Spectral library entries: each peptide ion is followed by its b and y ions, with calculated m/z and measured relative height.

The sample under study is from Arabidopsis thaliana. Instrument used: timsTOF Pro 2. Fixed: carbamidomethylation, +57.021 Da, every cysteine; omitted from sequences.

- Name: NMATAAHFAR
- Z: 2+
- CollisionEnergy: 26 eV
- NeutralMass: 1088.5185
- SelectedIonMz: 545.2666
# Mass;Abund;ion
844.442;999;y_8
773.405;308;y_7
672.358;128;y_6
601.320;264;y_5
530.283;255;y_4
418.175;537;b_4
393.224;308;y_3
317.128;339;b_3

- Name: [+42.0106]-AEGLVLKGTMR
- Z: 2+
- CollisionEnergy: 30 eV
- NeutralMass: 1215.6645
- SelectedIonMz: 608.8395
# Mass;Abund;ion
974.582;586;y_9
917.560;308;y_8
804.476;759;y_7
705.408;234;y_6
625.356;999;b_6
592.324;950;y_5
512.271;851;b_5
464.229;654;y_4
413.203;444;b_4
407.207;796;y_3
300.119;364;b_3

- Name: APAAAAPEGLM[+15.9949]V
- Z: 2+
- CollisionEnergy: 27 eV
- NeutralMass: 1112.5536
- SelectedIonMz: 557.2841
# Mass;Abund;ion
996.482;377;b_11
945.471;170;y_10
849.446;328;b_10
803.397;320;y_8
736.362;999;b_9
661.323;437;y_6
453.246;350;b_6
382.208;392;b_5
311.171;287;b_4

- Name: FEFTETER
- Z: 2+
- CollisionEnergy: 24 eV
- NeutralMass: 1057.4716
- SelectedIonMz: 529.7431
# Mass;Abund;ion
911.411;819;y_7
782.368;868;y_6
635.299;999;y_5
534.252;672;y_4
525.234;437;b_4
405.209;540;y_3
277.118;382;b_2

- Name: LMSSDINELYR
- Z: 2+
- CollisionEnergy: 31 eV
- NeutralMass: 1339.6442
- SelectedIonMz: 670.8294
# Mass;Abund;ion
1227.567;330;y_10
1096.527;576;y_9
1009.495;999;y_8
922.463;178;y_7
694.352;694;y_5
580.309;948;y_4
534.223;770;b_5

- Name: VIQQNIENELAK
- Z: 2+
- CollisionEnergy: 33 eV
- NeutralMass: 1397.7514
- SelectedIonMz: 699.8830
# Mass;Abund;ion
1252.653;373;b_11
1186.606;225;y_10
1058.548;543;y_9
930.489;121;y_8
816.446;379;y_7
703.362;999;y_6
696.404;445;b_6
469.277;472;b_4
460.277;423;y_4

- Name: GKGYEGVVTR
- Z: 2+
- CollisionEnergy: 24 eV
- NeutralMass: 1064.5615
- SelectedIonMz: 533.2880
# Mass;Abund;ion
880.452;999;y_8
823.431;296;y_7
660.367;262;y_6
535.251;429;b_5
531.325;385;y_5
474.303;268;y_4
406.208;379;b_4

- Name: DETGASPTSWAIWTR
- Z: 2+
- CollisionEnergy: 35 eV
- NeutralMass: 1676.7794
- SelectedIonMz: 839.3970
# Mass;Abund;ion
1433.717;481;y_13
1402.627;481;b_13
1275.648;190;y_11
1216.548;656;b_12
1117.579;474;y_9
919.478;445;y_7
832.446;496;y_6
759.316;759;b_8
646.367;204;y_5
575.330;605;y_4
561.215;561;b_6
474.183;365;b_5
462.246;999;y_3

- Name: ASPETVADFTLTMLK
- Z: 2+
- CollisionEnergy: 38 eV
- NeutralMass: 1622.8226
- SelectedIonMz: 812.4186
# Mass;Abund;ion
1239.665;836;y_11
1138.618;938;y_10
1039.549;612;y_9
968.512;683;y_8
918.420;805;b_9
706.417;887;y_6
605.369;979;y_5
492.285;968;y_4
391.237;999;y_3
385.172;408;b_4

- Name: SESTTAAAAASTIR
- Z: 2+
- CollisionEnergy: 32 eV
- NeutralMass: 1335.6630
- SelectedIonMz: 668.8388
# Mass;Abund;ion
1120.596;222;y_12
932.516;478;y_10
831.468;671;y_9
790.358;256;b_9
760.431;555;y_8
689.394;729;y_7
648.284;333;b_7
618.357;999;y_6
547.320;376;y_5
506.209;550;b_5
476.283;400;y_4
405.162;594;b_4
304.114;478;b_3
217.082;101;b_2

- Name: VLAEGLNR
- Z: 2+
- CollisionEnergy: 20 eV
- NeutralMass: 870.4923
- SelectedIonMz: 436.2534
# Mass;Abund;ion
772.431;755;y_7
659.347;999;y_6
588.310;593;y_5
459.267;601;y_4
289.162;942;y_2

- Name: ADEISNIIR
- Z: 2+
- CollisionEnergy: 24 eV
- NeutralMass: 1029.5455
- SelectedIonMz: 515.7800
# Mass;Abund;ion
959.516;203;y_8
844.489;501;y_7
743.357;284;b_7
715.446;380;y_6
602.362;999;y_5
515.330;564;y_4
429.198;295;b_4
316.114;339;b_3
288.203;369;y_2

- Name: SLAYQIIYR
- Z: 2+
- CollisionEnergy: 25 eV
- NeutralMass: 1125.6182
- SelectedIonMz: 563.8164
# Mass;Abund;ion
926.509;999;y_7
855.472;622;y_6
692.409;652;y_5
564.350;65;y_4
451.266;883;y_3

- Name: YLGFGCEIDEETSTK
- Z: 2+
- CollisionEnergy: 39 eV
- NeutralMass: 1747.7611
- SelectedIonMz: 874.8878
# Mass;Abund;ion
1414.583;238;b_12
1268.531;428;y_11
1055.450;449;b_9
940.423;408;b_8
809.352;591;y_7
698.297;469;b_6
694.325;591;y_6
538.266;360;b_5
481.245;666;b_4
436.240;999;y_4